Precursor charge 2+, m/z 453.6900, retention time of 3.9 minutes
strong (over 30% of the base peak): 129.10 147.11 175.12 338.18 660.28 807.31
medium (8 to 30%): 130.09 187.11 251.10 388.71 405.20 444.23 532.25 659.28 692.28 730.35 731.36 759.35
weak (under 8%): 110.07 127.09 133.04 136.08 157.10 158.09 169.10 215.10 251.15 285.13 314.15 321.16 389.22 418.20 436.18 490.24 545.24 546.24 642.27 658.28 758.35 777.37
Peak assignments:
175.12,y1 +R
418.20,y3 +NE
532.25,y4 +N
692.28,y5 +C[Carbamidomethyl]
807.31,y6 +D
215.10,b2 +VD
158.09,y1-NH3
187.11,a2
133.04,imm C(cam)
Top candidate: VDC[Carbamidomethyl]NNER
Estimated confidence: secure
Could also be: none close
PTMs: carbamidomethylation on C3; Molecular formula: C33H55N13O15S; Calculated mass: 905.3661 Da; Error: -0.8 ppm; Matched intensity: 21%; Backbone bonds with an ion: 5 of 6; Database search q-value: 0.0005; Protein match: Fragile X messenger ribonucleoprotein 1 (FMR1, Q06787); Residues: 582-588; Organism: Homo sapiens; Measured neutral mass: 905.365 Da; Order not shown by the fragments: N5-E6

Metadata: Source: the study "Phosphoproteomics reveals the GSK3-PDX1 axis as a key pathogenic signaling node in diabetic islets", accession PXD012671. Species listed for the study: Homo sapiens and Mus musculus. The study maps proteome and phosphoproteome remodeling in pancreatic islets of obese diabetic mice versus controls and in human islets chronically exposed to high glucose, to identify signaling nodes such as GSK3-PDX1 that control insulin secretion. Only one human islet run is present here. Recorded for this sample: material: pancreatic islets. For digestion, trypsin was used. How were the spectra acquired? On Q Exactive, using HCD.